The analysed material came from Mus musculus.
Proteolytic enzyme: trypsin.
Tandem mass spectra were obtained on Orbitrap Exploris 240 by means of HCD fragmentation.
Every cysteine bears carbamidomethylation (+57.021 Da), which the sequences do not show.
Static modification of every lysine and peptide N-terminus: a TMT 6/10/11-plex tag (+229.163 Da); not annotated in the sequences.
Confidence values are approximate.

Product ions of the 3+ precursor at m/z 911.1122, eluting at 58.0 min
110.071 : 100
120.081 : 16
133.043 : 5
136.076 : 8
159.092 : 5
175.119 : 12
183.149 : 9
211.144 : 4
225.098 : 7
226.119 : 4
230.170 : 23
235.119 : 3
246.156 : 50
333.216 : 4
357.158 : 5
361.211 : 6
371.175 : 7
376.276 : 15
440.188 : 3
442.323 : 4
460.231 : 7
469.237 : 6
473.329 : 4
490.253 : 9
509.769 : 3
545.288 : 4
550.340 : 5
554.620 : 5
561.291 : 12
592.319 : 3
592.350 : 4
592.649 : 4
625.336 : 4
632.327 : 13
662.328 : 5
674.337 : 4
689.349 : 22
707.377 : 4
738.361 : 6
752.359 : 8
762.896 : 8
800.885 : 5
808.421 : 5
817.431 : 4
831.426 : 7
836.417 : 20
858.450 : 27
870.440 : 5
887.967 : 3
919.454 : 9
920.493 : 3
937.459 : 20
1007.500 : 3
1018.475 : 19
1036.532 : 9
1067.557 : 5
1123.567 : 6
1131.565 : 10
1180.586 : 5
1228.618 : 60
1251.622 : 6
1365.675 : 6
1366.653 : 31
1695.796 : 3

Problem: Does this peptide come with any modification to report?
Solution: No reportable modification.

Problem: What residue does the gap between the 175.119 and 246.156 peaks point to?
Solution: The gap amounts to 71.037; the matching residue is alanine (A) at residue mass 71.037.

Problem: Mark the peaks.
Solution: 175.119 -> y1 | 246.156 -> y2 | 662.328 -> y6 | 858.450 -> y8 | 1018.475 -> y9 | 1131.565 -> y10 | 1228.618 -> y11 | 1365.675 -> y12 | 1695.796 -> y16 | 361.211 -> b1 | 490.253 -> b2 | 561.291 -> b3 | 632.327 -> b4 | 689.349 -> b5 | 836.417 -> b6 | 937.459 -> b7 | 1036.532 -> b8 | 1123.567 -> b9 | 1180.586 -> b10 | 1251.622 -> b11 | 1366.653 -> b12 | 752.359 -> b13++ | 800.885 -> b14++ | 674.337 -> y12-H2O++ | 919.454 -> b7-H2O | 333.216 -> a1 | 808.421 -> a6 | 183.149 -> internal PI-CO | 211.144 -> internal PI | 235.119 -> internal HP | 357.158 -> internal CPV | 371.175 -> internal PIC | 110.071 -> imm(H) | 120.081 -> imm(F) | 133.043 -> imm(C(cam)) | 230.170 -> cleaved tag

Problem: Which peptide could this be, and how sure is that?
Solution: MEAAGFTVSGADHPICPVMLGDAR, 99%

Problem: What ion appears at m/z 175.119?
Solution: The peak at m/z 175.119 is y1: the last residue (R), charge 1+.